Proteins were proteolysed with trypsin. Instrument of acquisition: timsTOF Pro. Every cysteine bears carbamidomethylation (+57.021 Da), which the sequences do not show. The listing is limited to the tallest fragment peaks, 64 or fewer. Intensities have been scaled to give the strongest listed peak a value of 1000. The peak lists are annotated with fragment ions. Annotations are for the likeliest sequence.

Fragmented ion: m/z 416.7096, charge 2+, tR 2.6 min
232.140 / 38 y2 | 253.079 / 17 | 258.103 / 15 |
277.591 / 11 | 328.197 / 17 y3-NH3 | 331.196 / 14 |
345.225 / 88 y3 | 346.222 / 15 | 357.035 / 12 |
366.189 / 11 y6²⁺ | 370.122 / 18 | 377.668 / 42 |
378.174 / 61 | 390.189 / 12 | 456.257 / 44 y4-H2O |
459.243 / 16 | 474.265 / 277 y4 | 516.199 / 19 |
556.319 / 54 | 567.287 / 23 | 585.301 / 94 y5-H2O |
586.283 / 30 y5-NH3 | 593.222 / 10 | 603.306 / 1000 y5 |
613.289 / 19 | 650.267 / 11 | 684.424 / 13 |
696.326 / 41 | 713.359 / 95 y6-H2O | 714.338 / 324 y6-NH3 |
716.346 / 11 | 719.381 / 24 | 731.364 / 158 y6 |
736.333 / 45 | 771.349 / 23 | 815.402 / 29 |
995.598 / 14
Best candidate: TQEELGR [99%]
Chemical formula: C33H57N11O14 | Calculated mass: 831.4086 Da | Explained intensity: 79% | Backbone bonds with an ion: 5 of 6 | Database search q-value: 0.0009 | Measured neutral mass: 831.405 Da